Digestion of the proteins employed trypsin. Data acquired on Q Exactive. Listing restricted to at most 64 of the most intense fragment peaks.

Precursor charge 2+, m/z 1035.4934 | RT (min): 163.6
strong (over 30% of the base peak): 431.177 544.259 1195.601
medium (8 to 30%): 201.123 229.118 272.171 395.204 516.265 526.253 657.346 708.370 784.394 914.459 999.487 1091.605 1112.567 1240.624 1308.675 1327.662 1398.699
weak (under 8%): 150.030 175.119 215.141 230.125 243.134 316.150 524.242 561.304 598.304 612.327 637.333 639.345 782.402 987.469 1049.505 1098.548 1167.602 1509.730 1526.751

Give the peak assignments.
ion	m/z
y1	175.119
y3	395.204
y4	524.242
y5	637.333
y6	784.394
y8	999.487
y9	1112.567
y10	1240.624
y11	1327.662
y12	1398.699
y13	1526.751
b2	243.134
y13-NH3	1509.730
a2	215.141

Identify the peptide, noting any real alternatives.
- LEEGDQASQISQFLEGYR (confidence 99%)

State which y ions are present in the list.
y1, y3, y4, y5, y6, y8, y9, y10, y11, y12 and y13.

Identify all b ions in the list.
b2.